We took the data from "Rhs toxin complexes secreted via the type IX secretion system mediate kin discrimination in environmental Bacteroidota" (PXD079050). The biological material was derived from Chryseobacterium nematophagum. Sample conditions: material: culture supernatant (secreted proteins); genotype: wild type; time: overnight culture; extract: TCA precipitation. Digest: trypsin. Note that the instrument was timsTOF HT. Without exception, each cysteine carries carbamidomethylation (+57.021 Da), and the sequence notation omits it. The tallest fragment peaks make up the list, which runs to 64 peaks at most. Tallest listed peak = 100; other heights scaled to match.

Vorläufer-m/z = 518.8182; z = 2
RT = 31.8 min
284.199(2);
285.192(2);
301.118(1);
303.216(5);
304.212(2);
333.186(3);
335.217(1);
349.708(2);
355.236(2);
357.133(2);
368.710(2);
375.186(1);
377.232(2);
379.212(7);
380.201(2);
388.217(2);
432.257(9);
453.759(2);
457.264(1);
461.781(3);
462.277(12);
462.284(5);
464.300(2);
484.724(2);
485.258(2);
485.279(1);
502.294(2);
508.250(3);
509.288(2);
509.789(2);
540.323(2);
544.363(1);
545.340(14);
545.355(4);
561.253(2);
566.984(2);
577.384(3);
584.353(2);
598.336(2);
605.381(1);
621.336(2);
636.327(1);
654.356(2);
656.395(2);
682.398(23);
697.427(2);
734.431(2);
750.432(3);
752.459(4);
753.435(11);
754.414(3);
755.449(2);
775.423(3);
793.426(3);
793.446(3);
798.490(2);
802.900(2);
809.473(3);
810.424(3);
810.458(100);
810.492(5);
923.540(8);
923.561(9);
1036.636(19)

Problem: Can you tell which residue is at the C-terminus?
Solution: Residue: lysine (K).

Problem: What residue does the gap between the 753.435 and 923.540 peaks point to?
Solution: Gap 170.105: lysine (K) with acetylation, residue mass 170.106.

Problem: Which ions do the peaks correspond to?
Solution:
  303.216 y2
  682.398 y5
  753.435 y6
  923.540 y7
  462.277 y7^2
  284.199 b2
  355.236 b3
  621.336 b5
  734.431 b6
  333.186 y5-NH3^2
  368.710 y6-NH3^2
  453.759 y7-NH3^2
  1036.636 p
  508.250 int. K(ac)AEH

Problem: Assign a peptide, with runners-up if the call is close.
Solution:
1) LK(ac)AEHIRK (confidence 85%)
2) (ac)-LKAEHIRK (confidence 10%)

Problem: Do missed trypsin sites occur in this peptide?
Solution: The sequence shows 1: after R7.